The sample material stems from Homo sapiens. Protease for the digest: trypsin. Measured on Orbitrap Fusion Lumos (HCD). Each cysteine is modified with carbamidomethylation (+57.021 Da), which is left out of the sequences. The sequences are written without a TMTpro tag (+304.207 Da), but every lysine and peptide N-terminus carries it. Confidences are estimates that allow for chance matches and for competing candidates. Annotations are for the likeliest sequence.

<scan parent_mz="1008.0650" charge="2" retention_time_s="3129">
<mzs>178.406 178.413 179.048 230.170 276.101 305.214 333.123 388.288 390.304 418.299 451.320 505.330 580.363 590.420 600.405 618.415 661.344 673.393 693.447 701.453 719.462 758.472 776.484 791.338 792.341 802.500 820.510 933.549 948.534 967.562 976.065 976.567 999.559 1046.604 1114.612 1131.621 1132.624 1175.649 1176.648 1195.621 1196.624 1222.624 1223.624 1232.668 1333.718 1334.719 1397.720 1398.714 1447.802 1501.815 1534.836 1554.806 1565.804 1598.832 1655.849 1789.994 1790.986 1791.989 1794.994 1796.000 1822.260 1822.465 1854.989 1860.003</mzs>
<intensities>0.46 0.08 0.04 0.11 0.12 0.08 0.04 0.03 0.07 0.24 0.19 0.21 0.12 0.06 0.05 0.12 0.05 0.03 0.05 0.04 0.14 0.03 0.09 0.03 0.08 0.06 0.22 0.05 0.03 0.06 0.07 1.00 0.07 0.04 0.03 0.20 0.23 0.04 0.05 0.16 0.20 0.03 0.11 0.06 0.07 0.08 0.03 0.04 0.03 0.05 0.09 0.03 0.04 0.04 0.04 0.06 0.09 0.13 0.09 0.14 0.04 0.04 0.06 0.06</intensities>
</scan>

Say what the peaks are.
mz,ion
451.320,y1 +K
580.363,y2 +E
693.447,y3 +I
1195.621,y7
1397.720,y9 +TT
418.299,b1 +L
505.330,b2 +S
618.415,b3 +I
719.462,b4 +T
820.510,b5 +T
1046.604,b7 +PE
1175.649,b8 +E
776.484,y4-64
1131.621,y7-64
1232.668,y8-64
1333.718,y9-64
600.405,b3-18
701.453,b4-18
802.500,b5-18
390.304,a1
590.420,a3
976.065,precursor-64(2+)
999.559,precursor-17(2+)
305.214,tag ion
1132.624,y7-64 M+1
1176.648,b8 M+1
1196.624,y7 M+1
1334.719,y9-64 M+1
1398.714,y9 M+1

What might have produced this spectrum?
LSITTPEEM[+15.9949]IEK
Assignment confidence: firm

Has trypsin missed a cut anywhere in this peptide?
Missed sites: 0.

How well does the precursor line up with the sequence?
m/z (calc) = 1008.0649; error = +0.1 ppm.

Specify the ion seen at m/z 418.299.
What appears at m/z 418.299 is b1, namely the first residue (L), charge 1+.

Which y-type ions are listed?
y1, y2, y3, y7 and y9.